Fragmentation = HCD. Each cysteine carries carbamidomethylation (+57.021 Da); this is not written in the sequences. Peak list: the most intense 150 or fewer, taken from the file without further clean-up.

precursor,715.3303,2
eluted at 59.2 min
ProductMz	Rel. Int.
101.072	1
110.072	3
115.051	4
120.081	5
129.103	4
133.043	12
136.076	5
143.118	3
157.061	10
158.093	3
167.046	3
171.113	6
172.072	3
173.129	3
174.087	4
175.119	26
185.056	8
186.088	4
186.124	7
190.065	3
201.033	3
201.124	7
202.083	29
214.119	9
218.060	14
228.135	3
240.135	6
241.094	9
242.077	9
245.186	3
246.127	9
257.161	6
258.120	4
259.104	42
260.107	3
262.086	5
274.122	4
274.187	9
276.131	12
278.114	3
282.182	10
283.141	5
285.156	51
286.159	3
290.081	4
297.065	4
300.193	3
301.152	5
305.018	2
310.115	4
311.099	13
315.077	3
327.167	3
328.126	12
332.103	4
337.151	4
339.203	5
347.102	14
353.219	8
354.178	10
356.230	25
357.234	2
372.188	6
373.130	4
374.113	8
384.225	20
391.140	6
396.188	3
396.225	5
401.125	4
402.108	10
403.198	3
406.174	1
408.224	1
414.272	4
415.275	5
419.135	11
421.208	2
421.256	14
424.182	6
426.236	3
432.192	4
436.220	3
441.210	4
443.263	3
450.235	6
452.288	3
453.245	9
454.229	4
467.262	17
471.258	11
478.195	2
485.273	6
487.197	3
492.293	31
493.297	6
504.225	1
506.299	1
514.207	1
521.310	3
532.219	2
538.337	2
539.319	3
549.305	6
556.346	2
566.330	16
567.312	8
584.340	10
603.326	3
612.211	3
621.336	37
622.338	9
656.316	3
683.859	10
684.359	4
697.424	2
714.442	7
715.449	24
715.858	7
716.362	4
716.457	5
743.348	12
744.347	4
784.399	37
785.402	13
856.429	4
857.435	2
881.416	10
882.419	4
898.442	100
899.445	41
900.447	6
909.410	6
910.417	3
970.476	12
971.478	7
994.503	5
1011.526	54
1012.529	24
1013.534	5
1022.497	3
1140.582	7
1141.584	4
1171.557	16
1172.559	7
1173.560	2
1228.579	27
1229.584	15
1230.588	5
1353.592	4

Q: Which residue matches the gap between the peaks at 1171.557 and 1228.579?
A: The peaks are 57.022 apart, matching glycine (G) with residue mass 57.021.

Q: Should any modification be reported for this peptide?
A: No modification to report.

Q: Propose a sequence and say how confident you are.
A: {"SNGCINYEAFVR": "99%"}

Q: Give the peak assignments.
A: F immonium (120.08), C(cam) immonium (133.04), Y immonium (136.08), y1-NH3 (158.09), NG internal (172.07), a2 (174.09), y1 (175.12), b2-NH3 (185.06), GC-CO internal (190.07), b2 (202.08), GC internal (218.06), IN internal (228.14), b3-H2O (241.09), b3-NH3 (242.08), CI-CO internal (246.13), y2-NH3 (257.16), b3 (259.10), b3 isotope (260.11), CI internal (274.12), y2 (274.19), NY internal (278.11), NGC internal (332.10), a4 (391.14), b4-H2O (401.13), b4-NH3 (402.11), b4 (419.14), y3 (421.26), y7-NH3++ (441.21), NYEA internal (478.20), y4 (492.29), y4 isotope (493.30), a5 (504.23), b5-H2O (514.21), b5 (532.22), y5-H2O (603.33), y5 (621.34), y5 isotope (622.34), y6 (784.40), y6 isotope (785.40), y7-NH3 (881.42), y7-NH3 isotope (882.42), y7 (898.44), y7 isotope (899.45), y7 2nd isotope (900.45), y8-NH3 (994.50), y8 (1011.53), y8 isotope (1012.53), y8 2nd isotope (1013.53), y9 (1171.56), y9 isotope (1172.56), y9 2nd isotope (1173.56), y10 (1228.58), y10 isotope (1229.58), y10 2nd isotope (1230.59)

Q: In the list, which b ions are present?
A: b2, b3, b4 and b5.